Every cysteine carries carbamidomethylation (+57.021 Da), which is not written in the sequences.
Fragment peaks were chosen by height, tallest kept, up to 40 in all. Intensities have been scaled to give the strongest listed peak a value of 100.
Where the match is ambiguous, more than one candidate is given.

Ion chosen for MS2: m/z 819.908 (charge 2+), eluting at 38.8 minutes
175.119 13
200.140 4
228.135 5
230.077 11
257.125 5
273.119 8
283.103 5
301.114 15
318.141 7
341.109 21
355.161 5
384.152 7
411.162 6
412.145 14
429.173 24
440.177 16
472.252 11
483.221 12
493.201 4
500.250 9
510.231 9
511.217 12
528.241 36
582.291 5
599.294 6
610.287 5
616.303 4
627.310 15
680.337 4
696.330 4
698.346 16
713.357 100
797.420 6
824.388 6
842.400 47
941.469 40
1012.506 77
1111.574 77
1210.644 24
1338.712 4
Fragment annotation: 175.119 is y1 +R, 472.252 is y4 +PAE, 616.303 is y6 +GS, 713.357 is y7 +P, 842.400 is y8 +E, 941.469 is y9 +V, 1012.506 is y10 +A, 1111.574 is y11 +V, 1210.644 is y12 +V, 1338.712 is y13 +Q, 230.077 is b3 +DGG, 301.114 is b4 +A, 429.173 is b5 +Q, 528.241 is b6 +V, 627.310 is b7 +V, 698.346 is b8 +A, 797.420 is b9 +V, 696.330 is y7-NH3, 824.388 is y8-H2O, 283.103 is b4-H2O, 411.162 is b5-H2O, 412.145 is b5-NH3, 510.231 is b6-H2O, 511.217 is b6-NH3, 610.287 is b7-NH3, 680.337 is b8-H2O, 273.119 is a4, 500.250 is a6, 200.140 is QV-CO internal, 228.135 is QV internal, 257.125 is GAQ internal
Candidates:
- DGGAQVVAVEPGSPAER, near certain, 99%
Mods: none
Molecular formula: C68H111N21O26
Share of listed intensity explained: 88%
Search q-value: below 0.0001

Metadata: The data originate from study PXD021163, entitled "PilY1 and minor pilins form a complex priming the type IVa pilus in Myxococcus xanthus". This sample is of Myxococcus xanthus DK 1622 origin. Recorded for this sample: strain: DK1622 derivative. Digested with trypsin. Which instrument? Q Exactive.